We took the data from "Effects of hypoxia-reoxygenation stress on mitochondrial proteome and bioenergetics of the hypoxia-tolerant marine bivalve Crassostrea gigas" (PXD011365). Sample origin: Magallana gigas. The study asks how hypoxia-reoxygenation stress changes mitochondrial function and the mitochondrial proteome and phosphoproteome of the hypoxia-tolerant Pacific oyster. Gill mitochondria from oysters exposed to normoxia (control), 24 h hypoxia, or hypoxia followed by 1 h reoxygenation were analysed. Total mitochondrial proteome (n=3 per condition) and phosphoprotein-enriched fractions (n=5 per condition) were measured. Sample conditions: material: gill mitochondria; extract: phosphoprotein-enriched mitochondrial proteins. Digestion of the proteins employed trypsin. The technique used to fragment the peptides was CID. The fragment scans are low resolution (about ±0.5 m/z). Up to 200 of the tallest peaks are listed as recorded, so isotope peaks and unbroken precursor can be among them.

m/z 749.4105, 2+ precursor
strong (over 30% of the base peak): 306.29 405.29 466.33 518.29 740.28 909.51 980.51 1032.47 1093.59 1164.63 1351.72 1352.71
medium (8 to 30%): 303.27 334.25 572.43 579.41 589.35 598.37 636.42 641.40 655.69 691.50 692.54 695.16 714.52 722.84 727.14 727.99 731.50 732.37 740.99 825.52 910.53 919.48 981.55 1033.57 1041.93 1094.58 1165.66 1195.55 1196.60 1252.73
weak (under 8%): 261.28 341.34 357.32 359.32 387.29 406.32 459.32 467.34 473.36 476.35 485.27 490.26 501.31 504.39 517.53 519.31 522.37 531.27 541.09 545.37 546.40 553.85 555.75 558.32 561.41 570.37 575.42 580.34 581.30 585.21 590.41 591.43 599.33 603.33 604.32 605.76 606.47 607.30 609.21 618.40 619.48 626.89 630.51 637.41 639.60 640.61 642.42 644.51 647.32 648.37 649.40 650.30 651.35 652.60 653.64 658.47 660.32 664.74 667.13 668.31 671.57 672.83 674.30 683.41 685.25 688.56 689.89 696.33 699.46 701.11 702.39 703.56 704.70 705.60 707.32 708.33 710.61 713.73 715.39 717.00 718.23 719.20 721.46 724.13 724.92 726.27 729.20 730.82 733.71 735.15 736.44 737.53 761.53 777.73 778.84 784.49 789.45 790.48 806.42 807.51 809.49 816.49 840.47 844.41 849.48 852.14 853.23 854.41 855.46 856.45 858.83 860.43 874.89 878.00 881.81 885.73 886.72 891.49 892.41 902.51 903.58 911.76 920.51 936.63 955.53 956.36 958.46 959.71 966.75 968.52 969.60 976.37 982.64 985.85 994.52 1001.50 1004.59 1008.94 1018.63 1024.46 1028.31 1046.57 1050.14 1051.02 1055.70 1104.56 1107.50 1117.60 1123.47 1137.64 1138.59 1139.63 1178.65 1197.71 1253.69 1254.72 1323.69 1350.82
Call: [Carbamidomethyl]-YIALAC[Carbamidomethyl]GLIYGVK
How sure: 70%
Other possibilities: none in contention
Measured neutral mass: 1496.806 Da
Fragment ions: 303.27: y3, 466.33: y4, 579.41: y5, 909.51: y8, 980.51: y9, 1093.59: y10, 1164.63: y11, 334.25: b2, 405.29: b3, 518.29: b4, 589.35: b5, 806.42: b7, 919.48: b8, 1032.47: b9, 1195.55: b10, 1252.73: b11, 1351.72: b12, 306.29: a2, 731.50: y7-18 or b6-18, 740.28: precursor-18^2, 406.32: b3 iso1, 467.34: y4 iso1, 519.31: b4 iso1, 580.34: y5 iso1, 590.41: b5 iso1, 807.51: b7 iso1, 910.53: y8 iso1, 920.51: b8 iso1, 981.55: y9 iso1, 1033.57: b9 iso1, 1094.58: y10 iso1, 1165.66: y11 iso1, 1196.60: b10 iso1, 1253.69: b11 iso1, 1352.71: b12 iso1